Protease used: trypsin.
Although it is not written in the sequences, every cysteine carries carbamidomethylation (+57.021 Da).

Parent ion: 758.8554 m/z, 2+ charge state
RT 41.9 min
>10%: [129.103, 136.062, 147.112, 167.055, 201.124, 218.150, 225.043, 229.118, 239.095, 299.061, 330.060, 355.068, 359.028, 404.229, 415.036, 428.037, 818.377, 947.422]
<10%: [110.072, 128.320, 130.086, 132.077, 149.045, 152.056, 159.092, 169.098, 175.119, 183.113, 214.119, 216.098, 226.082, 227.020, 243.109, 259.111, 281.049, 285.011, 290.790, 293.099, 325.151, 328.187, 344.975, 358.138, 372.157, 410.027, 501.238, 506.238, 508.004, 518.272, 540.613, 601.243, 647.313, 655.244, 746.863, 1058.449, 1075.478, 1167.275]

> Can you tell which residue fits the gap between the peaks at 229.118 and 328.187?
The step is 99.069; valine (V) has residue mass 99.068 and matches it.

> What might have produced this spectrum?
DLVNQEGNENWAK
Reliability: 0.99

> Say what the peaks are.
201.12 (a2+); 229.12 (b2+); 818.38 (y7+); 129.10 (y1-H2O+); 147.11 (y1+); 218.15 (y2+); 947.42 (y8+); 404.23 (y3+); 214.12 (int VN); 1058.45 (y9-NH3+); 243.11 (int NQ); 518.27 (y4+); 130.09 (y1-NH3+); 328.19 (b3+); 358.14 (int NEN); 1075.48 (y9+); 647.31 (y5+); 159.09 (Imm-W)

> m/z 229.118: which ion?
At m/z 229.118 the ion is b2+, which denotes the first 2 residues (DL), charge 1+.